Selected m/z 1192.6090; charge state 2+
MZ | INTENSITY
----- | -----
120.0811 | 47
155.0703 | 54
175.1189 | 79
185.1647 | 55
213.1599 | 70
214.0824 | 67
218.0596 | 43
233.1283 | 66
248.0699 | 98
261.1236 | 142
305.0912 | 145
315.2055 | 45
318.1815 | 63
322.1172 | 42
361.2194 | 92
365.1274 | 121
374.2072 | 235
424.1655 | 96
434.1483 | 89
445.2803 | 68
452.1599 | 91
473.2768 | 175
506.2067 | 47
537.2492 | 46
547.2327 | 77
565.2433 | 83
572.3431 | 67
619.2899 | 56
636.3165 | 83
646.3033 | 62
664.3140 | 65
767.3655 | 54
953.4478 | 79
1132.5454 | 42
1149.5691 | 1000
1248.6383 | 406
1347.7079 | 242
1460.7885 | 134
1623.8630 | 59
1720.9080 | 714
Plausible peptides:
  LVSC[Carbamidomethyl]GFPYLVVPVWNYESVR (prob. 0.99)
Formula: C113H166N26O29S
Monoisotopic mass: 2383.2035 Da
Mass error: -0.0 ppm
Explained intensity: 84%
Source protein: Phenazine biosynthesis protein PhzF (A1356_00395, A0A177P8X2)
Observed mass: 2383.203 Da
Residues whose order the peaks leave open: L1-V2, S3-F6, P12-V13, N15-E17, S18-V19
Peak annotations: 120.0811 -> imm(F), 175.1189 -> y1, 185.1647 -> a2, 213.1599 -> b2, 218.0596 -> internal C[Carbamidomethyl]G, 233.1283 -> internal PY-CO, 248.0699 -> internal SC[Carbamidomethyl], 261.1236 -> internal PY, 305.0912 -> internal SC[Carbamidomethyl]G, 361.2194 -> y3, 365.1274 -> internal C[Carbamidomethyl]GF, 374.2072 -> internal PYL, 452.1599 -> internal SC[Carbamidomethyl]GF, 473.2768 -> internal PYLV, 572.3431 -> internal PYLVV, 636.3165 -> a6, 646.3033 -> b6-H2O, 664.3140 -> b6, 767.3655 -> y6, 953.4478 -> y7, 1132.5454 -> y9-NH3, 1149.5691 -> y9, 1248.6383 -> y10, 1347.7079 -> y11, 1460.7885 -> y12, 1623.8630 -> y13, 1720.9080 -> y14

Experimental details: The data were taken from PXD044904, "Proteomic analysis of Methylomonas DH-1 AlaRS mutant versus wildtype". Derived from Methylomonas sp. Experimental condition: strain: DH-1; material: cells; medium: nitrate mineral salts medium with 20% methane. The sample was digested using trypsin. Instrument: Q Exactive Plus (fragmentation by HCD).